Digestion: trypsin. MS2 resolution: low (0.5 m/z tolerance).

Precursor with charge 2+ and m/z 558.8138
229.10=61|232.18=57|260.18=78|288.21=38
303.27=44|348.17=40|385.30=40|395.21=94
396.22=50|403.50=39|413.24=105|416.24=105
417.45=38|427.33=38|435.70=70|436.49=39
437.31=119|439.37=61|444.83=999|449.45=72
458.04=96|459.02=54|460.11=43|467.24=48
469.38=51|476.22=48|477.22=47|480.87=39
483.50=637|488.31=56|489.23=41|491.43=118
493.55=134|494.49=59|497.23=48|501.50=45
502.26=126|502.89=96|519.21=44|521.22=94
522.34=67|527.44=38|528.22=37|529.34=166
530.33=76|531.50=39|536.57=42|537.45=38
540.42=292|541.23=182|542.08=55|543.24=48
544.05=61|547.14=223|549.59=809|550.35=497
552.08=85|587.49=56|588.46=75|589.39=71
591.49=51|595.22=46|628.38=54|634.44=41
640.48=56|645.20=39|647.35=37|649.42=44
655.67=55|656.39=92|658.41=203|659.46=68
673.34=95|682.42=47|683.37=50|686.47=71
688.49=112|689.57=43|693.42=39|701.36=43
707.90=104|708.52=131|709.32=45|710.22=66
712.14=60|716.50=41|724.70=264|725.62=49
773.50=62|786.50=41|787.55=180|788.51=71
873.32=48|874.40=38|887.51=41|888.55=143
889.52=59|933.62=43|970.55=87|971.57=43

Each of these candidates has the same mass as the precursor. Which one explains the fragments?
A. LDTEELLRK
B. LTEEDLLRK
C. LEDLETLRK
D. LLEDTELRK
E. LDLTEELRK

Answer: A

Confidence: near certain
Annotated peaks: y2 (303.27), y3 (416.24), y4 (529.34), y5 (658.41), y6 (787.55), y7 (888.55), y7²⁺ (444.83), y8²⁺ (502.26), b2 (229.10), b6 (701.36), b8 (970.55), b6-H2O (683.37), a6 (673.34), precursor-H2O²⁺ (549.59), y4 M+1 (530.33), y5 M+1 (659.46), y6 M+1 (788.51), y7 M+1 (889.52), b8 M+1 (971.57)